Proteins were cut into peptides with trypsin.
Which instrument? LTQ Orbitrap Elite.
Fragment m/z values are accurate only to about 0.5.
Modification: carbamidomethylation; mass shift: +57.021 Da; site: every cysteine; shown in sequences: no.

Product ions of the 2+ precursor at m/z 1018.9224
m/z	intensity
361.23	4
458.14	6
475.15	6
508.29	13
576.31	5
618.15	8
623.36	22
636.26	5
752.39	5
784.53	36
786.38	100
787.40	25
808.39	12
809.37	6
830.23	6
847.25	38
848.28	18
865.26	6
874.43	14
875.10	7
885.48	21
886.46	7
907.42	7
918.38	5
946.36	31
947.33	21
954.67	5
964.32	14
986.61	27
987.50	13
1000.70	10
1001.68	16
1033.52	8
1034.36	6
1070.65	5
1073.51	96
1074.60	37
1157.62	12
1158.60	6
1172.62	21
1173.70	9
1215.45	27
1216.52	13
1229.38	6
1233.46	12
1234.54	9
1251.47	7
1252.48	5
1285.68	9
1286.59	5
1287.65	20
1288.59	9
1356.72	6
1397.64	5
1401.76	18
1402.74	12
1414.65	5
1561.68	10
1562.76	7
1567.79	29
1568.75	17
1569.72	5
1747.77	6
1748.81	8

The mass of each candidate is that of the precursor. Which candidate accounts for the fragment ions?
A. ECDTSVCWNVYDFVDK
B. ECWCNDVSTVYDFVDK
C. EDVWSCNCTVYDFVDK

Answer B: ECWCNDVSTVYDFVDK. Matched b and y ions stand at 10 for A, 19 for B and 10 for C.

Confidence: 0.99
Explained peaks:
mz,ion
361.23,y3
458.14,b3-H2O
508.29,y4
618.15,b4-H2O
623.36,y5
636.26,b4
786.38,y6
787.40,y6 isotope
847.25,b6-H2O
865.26,b6
874.43,y14(2+)
885.48,y7
886.46,y7 isotope
946.36,b7-H2O
954.67,y15(2+)
964.32,b7
986.61,y8
987.50,y8 isotope
1033.52,b8-H2O
1073.51,y9
1074.60,y9 isotope
1172.62,y10
1173.70,y10 isotope
1233.46,b10-H2O
1234.54,b10-H2O isotope
1251.47,b10
1252.48,b10 isotope
1287.65,y11
1288.59,y11 isotope
1397.64,b11-NH3
1401.76,y12
1402.74,y12 isotope
1414.65,b11
1561.68,y13
1562.76,y13 isotope